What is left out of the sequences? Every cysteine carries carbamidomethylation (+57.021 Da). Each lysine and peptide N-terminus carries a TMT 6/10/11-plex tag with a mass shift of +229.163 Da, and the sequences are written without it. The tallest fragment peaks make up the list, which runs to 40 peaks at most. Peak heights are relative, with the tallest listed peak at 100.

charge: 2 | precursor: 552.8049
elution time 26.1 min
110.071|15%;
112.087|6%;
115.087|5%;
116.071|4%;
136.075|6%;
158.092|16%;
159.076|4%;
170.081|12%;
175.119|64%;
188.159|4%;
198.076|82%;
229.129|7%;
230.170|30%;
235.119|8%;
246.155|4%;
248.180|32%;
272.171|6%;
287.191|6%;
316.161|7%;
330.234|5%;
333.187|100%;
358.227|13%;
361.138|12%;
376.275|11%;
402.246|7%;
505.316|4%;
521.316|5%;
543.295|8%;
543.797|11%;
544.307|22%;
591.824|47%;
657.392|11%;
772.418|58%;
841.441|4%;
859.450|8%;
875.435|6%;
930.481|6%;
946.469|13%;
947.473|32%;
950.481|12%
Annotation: {"y3": 333.187, "y1": 175.119, "b5": 772.418, "intact tag": 230.170, "b3": 544.307, "y1-NH3": 158.092, "b2": 358.227, "precursor-H2O(2+)": 543.797, "b4": 657.392, "b6": 859.450, "y2-NH3": 229.129, "y3-NH3": 316.161, "Imm-R-NH3": 112.087, "b1": 287.191, "b7": 930.481, "a2": 330.234, "y2": 246.155, "b6-H2O": 841.441, "SA internal": 159.076}
Peptide: GAWLDSAR
Confidence in the match: 99%
Modified residues: only the fixed ones; Theoretical neutral mass: 1103.5926 Da; Matched intensity: 54%; Organism: Oceanidesulfovibrio marinus; Observed mass: 1103.595 Da

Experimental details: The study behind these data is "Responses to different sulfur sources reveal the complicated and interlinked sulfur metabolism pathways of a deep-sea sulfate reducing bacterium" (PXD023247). The sample material stems from Oceanidesulfovibrio marinus. Proteins were subjected to digestion with trypsin. Run on Q Exactive Plus, fragmented with HCD.